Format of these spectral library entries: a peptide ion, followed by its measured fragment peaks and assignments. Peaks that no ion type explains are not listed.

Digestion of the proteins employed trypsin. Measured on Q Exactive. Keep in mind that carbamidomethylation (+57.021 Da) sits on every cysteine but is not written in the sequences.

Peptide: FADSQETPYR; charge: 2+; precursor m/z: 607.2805
101.071: 5 Imm-Q,
102.056: 3 Imm-E,
120.081: 100 Imm-F,
136.076: 6 Imm-Y,
158.093: 2 y1-NH3,
175.119: 10 y1,
187.072: 3 AD internal,
191.118: 25 a2,
203.066: 2 DS internal,
216.098: 2 SQ internal,
219.113: 13 b2,
233.129: 3 PY-CO internal,
261.125: 2 PY internal,
321.156: 1 y2-NH3,
334.139: 4 b3,
418.209: 12 y3-NH3,
421.172: 4 b4,
435.238: 13 y3,
536.284: 14 y4,
665.330: 18 y5,
776.359: 5 y6-NH3,
793.387: 6 y6,
880.419: 11 y7,
977.433: 1 y8-H2O,
978.419: 2 y8-NH3,
995.449: 25 y8,
1066.493: 6 y9
Conf.: high, 99%

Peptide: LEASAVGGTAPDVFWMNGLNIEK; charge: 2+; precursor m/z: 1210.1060
159.077: 18 AS internal,
212.103: 31 ASA-H2O internal,
213.086: 14 PD internal,
215.139: 29 a2,
228.135: 15 LN internal,
230.113: 24 ASA internal,
243.134: 100 b2,
258.145: 23 y2-H2O,
285.156: 14 NGL internal,
312.155: 50 PDV internal,
314.171: 56 b3,
383.192: 47 b4-H2O,
389.241: 15 y3,
401.203: 14 b4,
454.225: 20 b5-H2O,
472.244: 15 b5,
503.282: 30 y4,
673.389: 21 y6,
787.426: 25 y7,
918.462: 41 y8,
1104.539: 30 y9,
1562.741: 62 y13
Conf.: high, 99%